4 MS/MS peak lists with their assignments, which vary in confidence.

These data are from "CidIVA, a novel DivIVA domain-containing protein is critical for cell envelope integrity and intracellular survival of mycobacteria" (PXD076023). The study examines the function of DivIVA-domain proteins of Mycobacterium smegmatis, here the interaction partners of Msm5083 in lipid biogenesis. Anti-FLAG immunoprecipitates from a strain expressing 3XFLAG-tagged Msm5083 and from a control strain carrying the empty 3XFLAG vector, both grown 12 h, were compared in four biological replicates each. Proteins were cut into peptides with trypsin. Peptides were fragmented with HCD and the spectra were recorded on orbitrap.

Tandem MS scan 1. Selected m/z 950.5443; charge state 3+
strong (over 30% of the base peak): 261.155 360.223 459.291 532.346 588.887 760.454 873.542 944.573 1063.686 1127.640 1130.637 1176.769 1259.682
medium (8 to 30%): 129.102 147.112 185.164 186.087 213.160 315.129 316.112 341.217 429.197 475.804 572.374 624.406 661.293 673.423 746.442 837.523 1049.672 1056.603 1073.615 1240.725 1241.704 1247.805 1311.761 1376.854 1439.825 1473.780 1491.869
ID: VIQSGK[Methyl]PLLIIAEDVEGEALSTLVVNK
Match confidence: probable
Monoisotopic mass: 2848.6161 Da | Error: -1.8 ppm | Measured neutral mass: 2848.611 Da
Annotated peaks: 129.102 = y1-H2O, 147.112 = y1, 185.164 = a2, 213.160 = b2, 261.155 = y2, 316.112 = int AED, 341.217 = b3, 360.223 = y3, 429.197 = int IAED, 459.291 = y4, 475.804 = b9++, 532.346 = b10++, 572.374 = y5, 588.887 = b11++, 624.406 = b12++, 673.423 = y6, 746.442 = b14++, 760.454 = y7, 837.523 = b8, 873.542 = y8, 944.573 = y9, 1063.686 = b10, 1073.615 = y10, 1130.637 = y11, 1176.769 = b11, 1247.805 = b12, 1259.682 = y12, 1376.854 = b13, 1473.780 = y14, 1491.869 = b14

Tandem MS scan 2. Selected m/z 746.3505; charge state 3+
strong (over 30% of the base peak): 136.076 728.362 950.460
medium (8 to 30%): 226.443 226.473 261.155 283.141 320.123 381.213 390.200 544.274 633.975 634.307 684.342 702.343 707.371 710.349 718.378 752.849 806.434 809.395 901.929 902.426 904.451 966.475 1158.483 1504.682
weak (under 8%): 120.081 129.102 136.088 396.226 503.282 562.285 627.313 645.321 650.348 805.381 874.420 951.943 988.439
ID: no peptide assigned
Measured neutral mass: 2236.030 Da

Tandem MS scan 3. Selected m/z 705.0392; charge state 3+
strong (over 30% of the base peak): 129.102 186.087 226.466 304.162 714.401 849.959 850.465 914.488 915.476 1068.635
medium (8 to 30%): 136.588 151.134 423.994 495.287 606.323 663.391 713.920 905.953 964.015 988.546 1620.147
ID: ANVEGSQTAVASVRPILDER via the M+1 peak
Match confidence: probable
Monoisotopic mass: 2111.0971 Da | Measured neutral mass: 2112.096 Da (M+1 peak)
Annotated peaks: 186.087 = b2, 304.162 = y2, 663.391 = y12++, 849.959 = y16++, 850.465 = y16++ isotope, 905.953 = y17-NH3++, 914.488 = y17++, 964.015 = y18++

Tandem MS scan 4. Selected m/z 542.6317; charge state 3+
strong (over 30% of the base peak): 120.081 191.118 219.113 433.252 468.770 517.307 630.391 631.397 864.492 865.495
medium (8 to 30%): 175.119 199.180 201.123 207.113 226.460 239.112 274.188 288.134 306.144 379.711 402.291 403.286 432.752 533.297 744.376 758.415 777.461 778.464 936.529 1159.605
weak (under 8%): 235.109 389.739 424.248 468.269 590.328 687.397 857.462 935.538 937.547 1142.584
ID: ALNDKFASFIDKVR via the M+2 peak
Match confidence: uncertain
Competing matches: ALN[Deamidated]DKFASFIDKVR via the M+1 peak [uncertain]
Measured neutral mass: 1624.873 Da (M+2 peak)
Annotated peaks under the best match: 120.081 = imm F, 175.119 = y1, 274.188 = y2, 288.134 = int FAS-H2O, 306.144 = int FAS, 432.752 = y7++, 433.252 = y7++ isotope, 468.269 = y8++, 468.770 = y8++ isotope, 517.307 = y4, 533.297 = y9-NH3++, 630.391 = y5, 631.397 = y5 isotope, 777.461 = y6, 778.464 = y6 isotope, 864.492 = y7, 865.495 = y7 isotope, 935.538 = y8